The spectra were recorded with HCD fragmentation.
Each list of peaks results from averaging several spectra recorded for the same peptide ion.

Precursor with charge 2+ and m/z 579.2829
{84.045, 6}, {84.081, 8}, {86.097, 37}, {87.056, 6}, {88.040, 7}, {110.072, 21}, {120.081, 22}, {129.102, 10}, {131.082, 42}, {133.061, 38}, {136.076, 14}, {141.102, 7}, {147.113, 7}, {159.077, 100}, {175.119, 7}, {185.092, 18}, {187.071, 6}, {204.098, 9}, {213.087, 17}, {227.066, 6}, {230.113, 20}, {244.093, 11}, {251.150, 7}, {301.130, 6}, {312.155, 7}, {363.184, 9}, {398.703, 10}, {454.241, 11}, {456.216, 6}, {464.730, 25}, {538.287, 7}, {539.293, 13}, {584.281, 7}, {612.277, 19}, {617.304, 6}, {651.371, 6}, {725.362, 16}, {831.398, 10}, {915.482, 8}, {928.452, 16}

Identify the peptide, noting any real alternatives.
{"SAAPDVYHLAN": "high"}

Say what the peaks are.
86.097 Imm-L/I; 87.056 Imm-N; 88.040 Imm-D; 110.072 Imm-H; 131.082 a2; 133.061 y1; 136.076 Imm-Y; 159.077 b2; 185.092 PD-CO internal; 187.071 y2-NH3; 204.098 y2; 213.087 PD internal; 230.113 b3; 251.150 HL internal; 301.130 YH internal; 312.155 PDV internal; 454.241 y4; 456.216 y8-NH3++; 464.730 y8++; 612.277 PDVYH internal; 617.304 y5; 725.362 PDVYHL internal; 831.398 y7; 928.452 y8

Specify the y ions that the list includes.
y1, y2, y4, y5, y7 and y8.

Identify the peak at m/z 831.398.
Peak at m/z 831.398, assigned y7: the last 7 residues (DVYHLAN), charge 1+.